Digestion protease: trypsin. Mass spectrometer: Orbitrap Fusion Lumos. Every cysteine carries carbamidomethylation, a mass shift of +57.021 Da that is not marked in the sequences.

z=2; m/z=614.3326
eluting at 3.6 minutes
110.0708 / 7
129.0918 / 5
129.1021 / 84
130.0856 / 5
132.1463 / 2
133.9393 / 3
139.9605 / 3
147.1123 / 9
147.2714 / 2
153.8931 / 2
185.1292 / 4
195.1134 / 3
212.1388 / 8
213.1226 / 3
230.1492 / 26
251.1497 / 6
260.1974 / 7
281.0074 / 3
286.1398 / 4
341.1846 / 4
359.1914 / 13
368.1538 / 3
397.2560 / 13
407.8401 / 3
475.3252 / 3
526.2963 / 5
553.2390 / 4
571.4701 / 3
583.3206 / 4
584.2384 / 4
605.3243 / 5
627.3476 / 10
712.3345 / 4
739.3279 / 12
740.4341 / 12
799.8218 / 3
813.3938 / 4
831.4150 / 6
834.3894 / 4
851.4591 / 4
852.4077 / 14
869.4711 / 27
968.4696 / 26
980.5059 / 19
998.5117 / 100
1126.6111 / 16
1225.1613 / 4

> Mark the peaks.
- y8, 998.5117
- y1-H2O, 129.1021
- y7, 869.4711
- b8, 968.4696
- b2, 230.1492
- y8-H2O, 980.5059
- y9, 1126.6111
- y3, 397.2560
- b3, 359.1914
- y6, 740.4341
- y5, 627.3476
- y1, 147.1123
- b2-H2O, 212.1388
- y2, 260.1974
- Imm-H, 110.0708
- b7, 831.4150
- int(HI), 251.1497
- parent-H2O++, 605.3243
- y4, 526.2963
- y1-NH3, 130.0856
- y7-H2O, 851.4591
- b7-H2O, 813.3938
- b3-H2O, 341.1846
- b2-NH3, 213.1226
- int(TEH), 368.1538

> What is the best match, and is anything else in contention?
TKEELTEHIK, secure

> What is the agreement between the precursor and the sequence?
With a calculated m/z of 614.3326, the error comes to 0.0 ppm.